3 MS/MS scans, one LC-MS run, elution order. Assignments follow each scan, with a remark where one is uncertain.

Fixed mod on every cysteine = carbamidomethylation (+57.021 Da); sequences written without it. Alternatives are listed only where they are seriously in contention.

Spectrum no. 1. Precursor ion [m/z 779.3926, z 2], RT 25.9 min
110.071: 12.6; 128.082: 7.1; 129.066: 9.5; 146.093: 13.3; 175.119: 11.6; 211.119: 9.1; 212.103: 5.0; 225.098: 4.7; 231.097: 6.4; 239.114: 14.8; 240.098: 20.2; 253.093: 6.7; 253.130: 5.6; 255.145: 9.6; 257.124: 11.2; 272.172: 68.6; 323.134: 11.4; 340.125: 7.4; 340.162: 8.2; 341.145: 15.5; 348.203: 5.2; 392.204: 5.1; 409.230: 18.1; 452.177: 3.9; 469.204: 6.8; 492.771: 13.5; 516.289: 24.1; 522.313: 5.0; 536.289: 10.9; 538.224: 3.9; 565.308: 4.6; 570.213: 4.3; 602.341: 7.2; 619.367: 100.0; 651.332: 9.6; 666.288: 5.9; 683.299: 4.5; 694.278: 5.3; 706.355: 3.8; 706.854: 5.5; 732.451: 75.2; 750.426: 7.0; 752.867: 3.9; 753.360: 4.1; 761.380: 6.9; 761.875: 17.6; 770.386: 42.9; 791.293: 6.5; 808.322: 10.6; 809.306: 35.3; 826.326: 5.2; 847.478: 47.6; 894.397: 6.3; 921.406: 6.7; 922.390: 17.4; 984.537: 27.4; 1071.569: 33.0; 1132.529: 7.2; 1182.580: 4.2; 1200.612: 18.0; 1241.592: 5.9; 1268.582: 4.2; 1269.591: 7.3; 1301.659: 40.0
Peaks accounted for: 175.119 = y1 +R, 272.172 = y2 +P, 409.230 = y3 +H, 522.313 = y4 +L, 619.367 = y5 +P, 732.451 = y6 +L, 847.478 = y7 +D, 984.537 = y8 +H, 492.771 = y8++, 1071.569 = y9 +S, 536.289 = y9++, 1200.612 = y10 +E, 1301.659 = y11 +T, 651.332 = y11++, 257.124 = b2 +QQ, 826.326 = b7, 255.145 = y2-NH3, 392.204 = y3-NH3, 602.341 = y5-NH3, 706.355 = y12-H2O++, 706.854 = y12-NH3++, 239.114 = b2-H2O, 240.098 = b2-NH3, 340.162 = b3-H2O, 341.145 = b3-NH3, 469.204 = b4-H2O, 694.278 = b6-NH3, 808.322 = b7-H2O, 809.306 = b7-NH3, 921.406 = b8-H2O, 922.390 = b8-NH3, 1132.529 = b10-NH3, 1269.591 = b11-NH3, 770.386 = prec-H2O++, 225.098 = SH internal, 231.097 = TE internal, 253.093 = HD internal, 340.125 = SHD internal, 348.203 = PLH internal, 110.071 = H immonium
Call: QQTESHDLPLHPR
Match probability: 99%
Formula: C66H104N22O22 | Calculated monoisotopic mass: 1556.7696 Da | Backbone bonds with an ion: 11 of 12 | From protein: Retinal-specific phospholipid-transporting ATPase ABCA4 (ABCA4, P78363) | Position in protein: 2251-2263 | Residues whose order the peaks leave open: none

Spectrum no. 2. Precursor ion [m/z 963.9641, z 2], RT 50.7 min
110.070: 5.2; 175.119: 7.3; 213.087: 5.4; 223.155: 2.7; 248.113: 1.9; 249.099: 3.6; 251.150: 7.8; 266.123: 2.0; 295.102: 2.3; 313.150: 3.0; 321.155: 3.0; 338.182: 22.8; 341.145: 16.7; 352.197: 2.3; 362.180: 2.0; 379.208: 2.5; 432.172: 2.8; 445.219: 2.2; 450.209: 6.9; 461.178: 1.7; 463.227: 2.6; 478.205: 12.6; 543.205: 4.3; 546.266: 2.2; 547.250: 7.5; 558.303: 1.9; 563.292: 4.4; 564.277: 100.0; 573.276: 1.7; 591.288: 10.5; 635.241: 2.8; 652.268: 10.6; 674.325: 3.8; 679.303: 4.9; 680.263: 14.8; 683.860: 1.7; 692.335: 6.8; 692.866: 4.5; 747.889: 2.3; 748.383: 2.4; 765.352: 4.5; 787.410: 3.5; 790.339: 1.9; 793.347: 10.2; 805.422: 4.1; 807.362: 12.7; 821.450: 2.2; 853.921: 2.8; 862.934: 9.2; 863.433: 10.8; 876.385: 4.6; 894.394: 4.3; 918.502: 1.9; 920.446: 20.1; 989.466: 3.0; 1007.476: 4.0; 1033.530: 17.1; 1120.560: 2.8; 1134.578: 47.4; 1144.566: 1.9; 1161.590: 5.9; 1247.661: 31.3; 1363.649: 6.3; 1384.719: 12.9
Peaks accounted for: 175.119 = y1 +R, 338.182 = y2 +Y, 564.277 = y4 +PE, 679.303 = y5 +D, 807.362 = y6 +Q, 920.446 = y7 +I, 1033.530 = y8 +I, 1134.578 = y9 +T, 1247.661 = y10 +L, 1384.719 = y11 +H, 692.866 = y11++, 862.934 = y14++ +PNQ[Deamidated], 543.205 = b5, 680.263 = b6 +H, 793.347 = b7 +L, 894.394 = b8 +T, 1007.476 = b9 +I, 1120.560 = b10 +I, 1363.649 = b12 +QD, 321.155 = y2-NH3, 546.266 = y4-H2O, 547.250 = y4-NH3, 790.339 = y6-NH3, 683.860 = y11-H2O++, 748.383 = y12-H2O++, 853.921 = y14-H2O++, 876.385 = b8-H2O, 989.466 = b9-H2O, 652.268 = a6, 765.352 = a7, 213.087 = DP internal, 223.155 = HL-CO internal, 251.150 = HL internal, 341.145 = PNQ[Deamidated] internal, 352.197 = HLT internal, 478.205 = PNQ[Deamidated]H internal, 591.288 = PNQ[Deamidated]HL internal, 692.335 = PNQ[Deamidated]HLT internal, 110.070 = H immonium, 863.433 = y14++ 13C
Call: SDPNQ[Deamidated]HLTIIQDPEYR
Match probability: 65%
Could also be: SDPN[Deamidated]QHLTIIQDPEYR (confidence 30%)
From protein: Glycogen debranching enzyme (AGL, P35573) | Position in protein: 327-342

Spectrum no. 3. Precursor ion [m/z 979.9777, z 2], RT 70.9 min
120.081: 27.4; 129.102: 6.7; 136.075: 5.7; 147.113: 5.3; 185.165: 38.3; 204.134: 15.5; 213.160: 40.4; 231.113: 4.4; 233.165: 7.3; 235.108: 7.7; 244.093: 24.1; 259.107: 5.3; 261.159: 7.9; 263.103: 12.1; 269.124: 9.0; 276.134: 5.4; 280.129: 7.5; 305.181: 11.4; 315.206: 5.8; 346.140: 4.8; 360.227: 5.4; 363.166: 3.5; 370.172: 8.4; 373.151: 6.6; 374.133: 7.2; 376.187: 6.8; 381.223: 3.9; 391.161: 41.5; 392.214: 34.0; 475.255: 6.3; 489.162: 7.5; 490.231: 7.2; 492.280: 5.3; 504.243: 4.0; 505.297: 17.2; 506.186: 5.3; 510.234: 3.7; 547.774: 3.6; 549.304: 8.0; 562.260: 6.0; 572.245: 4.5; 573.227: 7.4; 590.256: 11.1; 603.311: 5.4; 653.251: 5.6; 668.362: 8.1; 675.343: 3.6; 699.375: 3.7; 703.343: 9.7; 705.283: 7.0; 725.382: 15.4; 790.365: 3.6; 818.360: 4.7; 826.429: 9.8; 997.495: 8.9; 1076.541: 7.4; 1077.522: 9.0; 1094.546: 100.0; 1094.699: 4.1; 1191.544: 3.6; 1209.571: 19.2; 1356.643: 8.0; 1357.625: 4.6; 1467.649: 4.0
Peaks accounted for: 147.113 = y1 +K, 204.134 = y2 +G, 305.181 = y3 +T, 392.214 = y4 +S, 505.297 = y5 +I, 668.362 = y6 +Y, 725.382 = y7 +G, 826.429 = y8 +T, 997.495 = y10 +GN, 1094.546 = y11 +P, 547.774 = y11++, 1209.571 = y12 +D, 1356.643 = y13 +F, 213.160 = b2 +VL, 360.227 = b3 +F, 475.255 = b4 +D, 603.311 = b5 +Q, 129.102 = y1-H2O, 1076.541 = y11-H2O, 1077.522 = y11-NH3, 185.165 = a2, 233.165 = LF-CO internal, 235.108 = FD-CO internal, 244.093 = DQ internal, 261.159 = LF internal, 263.103 = FD internal, 269.124 = PGN internal, 276.134 = QF internal, 370.172 = PGNT internal, 376.187 = LFD internal, 391.161 = FDQ internal, 504.243 = LFDQ internal, 506.186 = DQFD internal, 590.256 = PGNTGY internal, 120.081 = F immonium, 136.075 = Y immonium
Call: VLFDQFDPGNTGYISTGK
Match probability: 99%
Formula: C89H131N21O29 | Calculated monoisotopic mass: 1957.9422 Da | Backbone bonds with an ion: 15 of 17 | From protein: Rhomboid-related protein 3 (RHBDL3, P58872) | Position in protein: 41-58 | Residues whose order the peaks leave open: V1-L2, G9-N10

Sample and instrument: The sample derives from Homo sapiens. Sample conditions: clinical group: histologically normal; time: adult; material: retina; extract: basic reversed-phase peptide fractionation; method: basic reversed-phase fractionation, LTQ Orbitrap Elite; fraction: 23. Enzymatic digestion was performed using trypsin. The technique used to fragment the peptides was HCD.